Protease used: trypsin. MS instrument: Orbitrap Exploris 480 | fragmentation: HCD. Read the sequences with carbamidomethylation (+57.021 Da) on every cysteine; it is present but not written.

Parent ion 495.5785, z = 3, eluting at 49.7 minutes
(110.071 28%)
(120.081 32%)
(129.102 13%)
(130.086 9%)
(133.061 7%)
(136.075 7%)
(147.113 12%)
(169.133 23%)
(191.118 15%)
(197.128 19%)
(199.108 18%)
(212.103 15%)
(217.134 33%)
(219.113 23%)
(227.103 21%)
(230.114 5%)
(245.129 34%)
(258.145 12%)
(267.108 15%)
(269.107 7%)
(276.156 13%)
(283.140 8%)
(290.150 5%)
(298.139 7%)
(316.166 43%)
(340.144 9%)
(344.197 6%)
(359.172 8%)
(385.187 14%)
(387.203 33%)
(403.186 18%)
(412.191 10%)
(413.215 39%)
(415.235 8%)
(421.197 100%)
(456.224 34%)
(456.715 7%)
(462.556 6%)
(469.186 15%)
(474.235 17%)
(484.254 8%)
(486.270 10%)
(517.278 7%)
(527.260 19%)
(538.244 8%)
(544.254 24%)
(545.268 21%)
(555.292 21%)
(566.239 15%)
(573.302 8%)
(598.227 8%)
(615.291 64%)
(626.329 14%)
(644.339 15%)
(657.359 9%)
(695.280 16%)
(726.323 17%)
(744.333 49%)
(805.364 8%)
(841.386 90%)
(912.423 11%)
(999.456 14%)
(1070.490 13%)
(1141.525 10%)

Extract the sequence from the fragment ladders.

Taking the precursor at m/z 495.5785 with its charge of 3+, we get a neutral mass of 1483.714 Da.

y ladder, starting at 19.018 for water plus a proton, read from the C-terminus:
y1 147.113: +128.095 = K
y2 276.156: +129.043 = E
y3 413.215: +137.059 = H
y4 544.254: +131.039 = M
y5 615.291: +71.037 = A
y6 744.333: +129.042 = E
y7 841.386: +97.053 = P
y8 912.423: +71.037 = A
y9 999.456: +87.033 = S
y10 1070.490: +71.034 = A
y11 1141.525: +71.035 = A
Beyond the last y ion, up to the whole peptide (MH+): 343.20 = residues left unassigned

Beginning at a proton (1.007), read the b ions from the N-terminus:
b2 197.128: +196.121 = a gap (could be P + V, in either order)
b3 344.197: +147.069 = F
b4 415.235: +71.038 = A
b5 486.270: +71.035 = A
b6 573.302: +87.032 = S
b7 644.339: +71.037 = A

Reading, N- to C-terminus: (196.121 Da)FAASAPEAMHEK (unresolved stretches are given as masses).

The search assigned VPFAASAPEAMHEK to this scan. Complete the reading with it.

- VP: calculated 196.121, observed 196.121
Peptide mass: 1483.713 Da (calculated).

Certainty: confident
Peak assignments: imm. H = 110.07, imm. F = 120.08, y1-H2O = 129.10, y1-NH3 = 130.09, y1 = 147.11, a2 = 169.13, int. FA-CO = 191.12, b2 = 197.13, int. PE-CO = 199.11, int. AAS-H2O = 212.10, int. PF-CO = 217.13, int. FA = 219.11, int. PE = 227.10, int. AAS = 230.11, int. PF = 245.13, y2-H2O = 258.15, int. HE = 267.11, int. MH = 269.11, y2 = 276.16, int. FAA = 290.15, int. APE = 298.14, int. PFA = 316.17, int. AMH = 340.14, b3 = 344.20, int. PFAA = 387.20, y7-H2O++ = 412.19, y3 = 413.22, b4 = 415.24, y7++ = 421.20, y8++ = 456.72, y13+++ = 462.56, int. EAMH = 469.19, int. PFAAS = 474.24, b5 = 486.27, y4 = 544.25, int. PFAASA = 545.27, b6-H2O = 555.29, int. PEAMH = 566.24, b6 = 573.30, y5 = 615.29, b7-H2O = 626.33, b7 = 644.34, int. PEAMHE = 695.28, y6-H2O = 726.32, y6 = 744.33, y7 = 841.39, y8 = 912.42, y9 = 999.46, y10 = 1070.49, y11 = 1141.53